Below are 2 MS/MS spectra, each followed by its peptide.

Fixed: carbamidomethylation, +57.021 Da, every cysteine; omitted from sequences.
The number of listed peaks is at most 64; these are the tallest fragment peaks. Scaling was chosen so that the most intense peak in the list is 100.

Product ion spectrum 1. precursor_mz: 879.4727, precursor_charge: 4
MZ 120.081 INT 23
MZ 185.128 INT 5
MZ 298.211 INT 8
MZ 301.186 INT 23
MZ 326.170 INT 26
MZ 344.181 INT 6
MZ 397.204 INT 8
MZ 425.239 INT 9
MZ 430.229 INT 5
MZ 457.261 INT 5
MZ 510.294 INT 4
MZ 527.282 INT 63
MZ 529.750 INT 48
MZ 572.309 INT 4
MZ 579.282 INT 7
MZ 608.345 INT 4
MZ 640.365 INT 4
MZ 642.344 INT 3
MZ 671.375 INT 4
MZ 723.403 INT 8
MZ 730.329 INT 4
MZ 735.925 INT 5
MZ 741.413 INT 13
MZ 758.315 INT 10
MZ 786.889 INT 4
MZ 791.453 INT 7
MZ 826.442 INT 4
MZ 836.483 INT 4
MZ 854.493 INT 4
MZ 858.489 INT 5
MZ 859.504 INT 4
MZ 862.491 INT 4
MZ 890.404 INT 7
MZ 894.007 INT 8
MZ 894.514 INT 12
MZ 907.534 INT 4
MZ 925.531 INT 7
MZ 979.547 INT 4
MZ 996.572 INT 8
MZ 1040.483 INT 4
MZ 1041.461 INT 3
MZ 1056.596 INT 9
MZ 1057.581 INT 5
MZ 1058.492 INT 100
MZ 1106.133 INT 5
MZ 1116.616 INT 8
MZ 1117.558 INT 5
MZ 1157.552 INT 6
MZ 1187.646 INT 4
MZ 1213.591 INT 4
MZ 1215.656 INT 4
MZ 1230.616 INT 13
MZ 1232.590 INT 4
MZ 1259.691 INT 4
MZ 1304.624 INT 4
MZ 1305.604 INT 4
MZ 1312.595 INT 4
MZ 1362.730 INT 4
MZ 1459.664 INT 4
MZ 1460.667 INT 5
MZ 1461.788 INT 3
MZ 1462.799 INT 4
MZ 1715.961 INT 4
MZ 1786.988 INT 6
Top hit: ETIIANVIAAPARPNAIAPLDVFVPAGNTGMEPGK
Probability: 90%
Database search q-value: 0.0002
Annotated peaks: 120.081 immonium F, 185.128 int IA, 298.211 int IIA, 301.186 y_3, 326.170 b_3-H2O, 344.181 b_3, 397.204 int APLD, 425.239 int PLDV, 430.229 y_4, 457.261 b_4, 510.294 b_5-H2O, 529.750 y_11²⁺, 572.309 int PLDVF, 579.282 y_12²⁺, 642.344 b_6, 671.375 int PLDVFV, 723.403 b_7-H2O, 741.413 b_7, 836.483 b_8-H2O, 854.493 b_8, 858.489 b_17²⁺, 890.404 y_9, 894.007 b_18²⁺, 894.514 b_18²⁺ iso1, 907.534 b_9-H2O, 925.531 b_9, 979.547 b_10-NH3, 996.572 b_10, 1040.483 y_11-H2O, 1041.461 y_11-NH3, 1056.596 b_21²⁺, 1058.492 y_11, 1106.133 b_22²⁺, 1157.552 y_12, 1304.624 y_13, 1715.961 b_17, 1786.988 b_18

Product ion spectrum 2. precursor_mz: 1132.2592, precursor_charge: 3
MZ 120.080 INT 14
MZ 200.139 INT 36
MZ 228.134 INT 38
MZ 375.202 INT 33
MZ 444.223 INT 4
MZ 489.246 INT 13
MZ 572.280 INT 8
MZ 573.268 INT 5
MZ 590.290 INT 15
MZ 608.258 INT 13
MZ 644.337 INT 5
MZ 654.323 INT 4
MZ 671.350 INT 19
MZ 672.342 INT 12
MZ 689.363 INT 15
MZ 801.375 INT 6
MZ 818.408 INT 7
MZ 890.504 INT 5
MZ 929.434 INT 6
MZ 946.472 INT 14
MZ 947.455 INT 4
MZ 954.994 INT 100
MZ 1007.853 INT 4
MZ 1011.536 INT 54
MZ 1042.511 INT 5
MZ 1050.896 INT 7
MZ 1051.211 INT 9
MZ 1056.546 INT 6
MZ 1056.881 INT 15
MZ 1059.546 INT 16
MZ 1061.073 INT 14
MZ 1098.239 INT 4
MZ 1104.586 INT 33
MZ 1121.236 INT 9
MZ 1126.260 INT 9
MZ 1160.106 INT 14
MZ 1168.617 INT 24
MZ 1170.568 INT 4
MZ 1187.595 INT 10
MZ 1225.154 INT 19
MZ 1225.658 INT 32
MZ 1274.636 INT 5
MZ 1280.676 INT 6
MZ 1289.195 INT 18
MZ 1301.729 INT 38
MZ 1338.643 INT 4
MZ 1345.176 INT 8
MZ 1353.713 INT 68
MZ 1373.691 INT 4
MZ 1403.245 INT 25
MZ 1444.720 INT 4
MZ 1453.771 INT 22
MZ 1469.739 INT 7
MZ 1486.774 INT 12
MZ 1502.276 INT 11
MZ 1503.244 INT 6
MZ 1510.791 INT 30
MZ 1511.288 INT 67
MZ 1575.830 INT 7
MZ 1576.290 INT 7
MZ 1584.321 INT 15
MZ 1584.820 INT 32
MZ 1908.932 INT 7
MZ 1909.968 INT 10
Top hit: NLFNTVEQLQSVLPNCHVPSNLSTESLLIK
Probability: 90%
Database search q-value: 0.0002
Annotated peaks: 120.080 immonium F, 200.139 a_2, 228.134 b_2, 375.202 b_3, 489.246 b_4, 572.280 b_5-H2O, 573.268 b_5-NH3, 590.290 b_5, 608.258 int PNCHV, 671.350 b_6-H2O, 672.342 b_6-NH3, 689.363 b_6, 801.375 b_7-NH3, 818.408 b_7, 929.434 b_8-NH3, 946.472 b_8, 954.994 y_17²⁺, 1011.536 y_18²⁺, 1042.511 b_9-NH3, 1056.546 y_28³⁺, 1056.881 y_28³⁺ iso1, 1059.546 b_9, 1061.073 y_19²⁺, 1104.586 y_20²⁺, 1126.260 parent-H2O³⁺, 1160.106 y_21-NH3²⁺, 1168.617 y_21²⁺, 1170.568 b_10-NH3, 1187.595 b_10, 1225.154 y_22²⁺, 1225.658 y_22²⁺ iso1, 1274.636 b_11, 1280.676 y_23-NH3²⁺, 1289.195 y_23²⁺, 1301.729 y_12, 1338.643 b_24-NH3²⁺, 1353.713 y_24²⁺, 1373.691 b_12, 1403.245 y_25²⁺, 1453.771 y_26²⁺, 1486.774 b_13, 1502.276 y_27-NH3²⁺, 1503.244 b_27-NH3²⁺, 1510.791 y_27²⁺, 1511.288 y_27²⁺ iso1, 1584.321 y_28²⁺, 1584.820 y_28²⁺ iso1

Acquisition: The biological source of the sample is Schizosaccharomyces pombe. Sample conditions: strain: h- cwf28-TAP::KanMX4; genotype: Cwf28 C-terminally TAP-tagged; material: tandem affinity purification eluate from cells; treatment: bait: Cwf28-TAP; medium: YE + 5S, 32 °C; extract: tandem affinity purification, tryptic digest. Proteolytic enzyme: trypsin. Instrument and fragmentation method: LTQ Orbitrap Elite, HCD.